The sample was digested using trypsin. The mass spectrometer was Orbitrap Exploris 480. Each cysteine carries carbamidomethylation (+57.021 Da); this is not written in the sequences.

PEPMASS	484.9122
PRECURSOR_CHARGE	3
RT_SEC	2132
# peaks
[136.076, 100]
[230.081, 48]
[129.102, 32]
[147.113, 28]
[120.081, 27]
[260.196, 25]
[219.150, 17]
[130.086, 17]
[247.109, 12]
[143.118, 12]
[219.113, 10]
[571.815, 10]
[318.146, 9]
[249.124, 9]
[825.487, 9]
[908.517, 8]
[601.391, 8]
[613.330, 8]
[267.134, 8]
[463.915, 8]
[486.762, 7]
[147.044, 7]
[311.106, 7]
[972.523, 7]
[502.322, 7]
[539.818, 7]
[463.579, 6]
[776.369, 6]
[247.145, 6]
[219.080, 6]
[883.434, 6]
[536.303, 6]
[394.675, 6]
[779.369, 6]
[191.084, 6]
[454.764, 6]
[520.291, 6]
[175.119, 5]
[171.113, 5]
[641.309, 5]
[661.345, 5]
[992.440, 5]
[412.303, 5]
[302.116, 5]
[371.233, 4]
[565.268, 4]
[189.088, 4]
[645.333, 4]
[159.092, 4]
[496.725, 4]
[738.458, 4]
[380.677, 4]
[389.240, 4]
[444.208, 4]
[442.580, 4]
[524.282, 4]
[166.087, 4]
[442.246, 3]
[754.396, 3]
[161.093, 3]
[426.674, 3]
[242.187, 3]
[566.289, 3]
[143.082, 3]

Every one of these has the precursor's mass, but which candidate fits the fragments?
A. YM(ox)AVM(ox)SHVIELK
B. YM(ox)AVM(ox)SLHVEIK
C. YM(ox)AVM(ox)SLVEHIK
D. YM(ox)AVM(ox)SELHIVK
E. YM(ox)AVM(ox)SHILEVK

Final answer: A, YM(ox)AVM(ox)SHVIELK.

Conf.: near certain
Assignments:
129.102  y1-H2O
130.086  y1-NH3
136.076  imm. Y
143.118  int. AV-CO
147.113  y1
171.113  int. AV
191.084  int. M(ox)A-CO
219.080  int. M(ox)A
242.187  y2-H2O
247.109  b2-CH4SO
260.196  y2
311.106  b2
318.146  b3-CH4SO
371.233  y3-H2O
389.240  y3
426.674  b7++
454.764  y8-CH4SO++
463.579  precursor-CH4SO+++
463.915  precursor-CH4SO+++ isotope
486.762  y8++
502.322  y4
536.303  y9++
539.818  y10-CH4SO++
571.815  y10++
601.391  y5
613.330  y11-CH4SO++
645.333  y11++
738.458  y6
825.487  y7
908.517  y8-CH4SO
972.523  y8